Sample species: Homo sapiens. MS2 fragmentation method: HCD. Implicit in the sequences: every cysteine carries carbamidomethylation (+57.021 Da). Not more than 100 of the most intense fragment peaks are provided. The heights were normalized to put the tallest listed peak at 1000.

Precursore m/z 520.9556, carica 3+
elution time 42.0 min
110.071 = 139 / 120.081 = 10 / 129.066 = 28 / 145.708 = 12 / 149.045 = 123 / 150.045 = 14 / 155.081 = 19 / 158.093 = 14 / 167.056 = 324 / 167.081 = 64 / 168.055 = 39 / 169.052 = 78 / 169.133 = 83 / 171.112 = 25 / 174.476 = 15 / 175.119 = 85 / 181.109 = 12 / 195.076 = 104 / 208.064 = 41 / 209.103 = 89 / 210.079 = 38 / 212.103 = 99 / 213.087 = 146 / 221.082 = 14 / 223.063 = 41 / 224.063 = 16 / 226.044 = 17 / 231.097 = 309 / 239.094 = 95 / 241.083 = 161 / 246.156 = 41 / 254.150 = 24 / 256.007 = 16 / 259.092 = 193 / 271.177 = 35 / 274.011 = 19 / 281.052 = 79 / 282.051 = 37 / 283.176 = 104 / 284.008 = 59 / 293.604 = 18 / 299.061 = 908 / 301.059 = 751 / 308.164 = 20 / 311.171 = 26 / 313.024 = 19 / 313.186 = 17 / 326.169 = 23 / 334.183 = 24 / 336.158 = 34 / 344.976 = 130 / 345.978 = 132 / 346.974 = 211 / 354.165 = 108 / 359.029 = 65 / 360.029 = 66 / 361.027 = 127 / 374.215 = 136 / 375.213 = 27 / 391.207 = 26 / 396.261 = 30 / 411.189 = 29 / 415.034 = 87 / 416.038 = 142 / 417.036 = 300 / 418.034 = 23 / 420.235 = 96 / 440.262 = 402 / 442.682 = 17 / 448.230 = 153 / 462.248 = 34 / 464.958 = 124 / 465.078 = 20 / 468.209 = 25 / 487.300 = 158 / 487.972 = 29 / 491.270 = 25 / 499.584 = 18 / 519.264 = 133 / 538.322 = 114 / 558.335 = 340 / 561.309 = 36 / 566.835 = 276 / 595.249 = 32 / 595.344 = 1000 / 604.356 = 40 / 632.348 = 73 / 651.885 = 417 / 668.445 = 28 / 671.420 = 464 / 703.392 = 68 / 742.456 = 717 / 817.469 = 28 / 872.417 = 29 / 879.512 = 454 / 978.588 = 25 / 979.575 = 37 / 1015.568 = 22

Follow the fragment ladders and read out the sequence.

A precursor at m/z 520.9556 with charge 3+ means a neutral mass of 1559.845 Da.

y ladder, read from the C-terminal end, beginning with water plus a proton (19.018):
y1 175.119: +156.101 = R
y2 246.156: +71.037 = A
y3 374.215: +128.059 = Q
y4 487.300: +113.085 = L/I
y5 558.335: +71.035 = A
y6 671.420: +113.085 = L/I
y7 742.456: +71.036 = A
y8 879.512: +137.056 = H
y9 978.588: +99.076 = V
Taking the last y ion from MH+ leaves 582.26 = an open gap

Result: <582.26>VHALALQAR, incomplete where a mass is shown. Read L as L or I.

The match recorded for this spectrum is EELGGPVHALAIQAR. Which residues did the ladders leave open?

EELGGP accounts for the 582.26 gap (calc. 582.265).
Peptide mass: 1559.842 Da (calculated).

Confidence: 0.99
Fragment annotation: 110.071 [imm. H], 155.081 [GP internal], 158.093 [y1-NH3], 171.112 [LG internal], 175.119 [y1], 181.109 [HA-CO internal], 209.103 [HA internal], 212.103 [GGP internal], 231.097 [a2], 241.083 [b2-H2O], 246.156 [y2], 254.150 [GPV internal], 259.092 [b2], 311.171 [GGPV internal], 313.186 [AIQ internal], 354.165 [b3-H2O], 374.215 [y3], 391.207 [GPVH internal], 411.189 [b4-H2O], 440.262 [y8++], 468.209 [b5-H2O], 487.300 [y4], 538.322 [y10++], 558.335 [y5], 566.835 [y11++], 595.344 [y12++], 651.885 [y13++], 671.420 [y6], 742.456 [y7], 879.512 [y8], 978.588 [y9]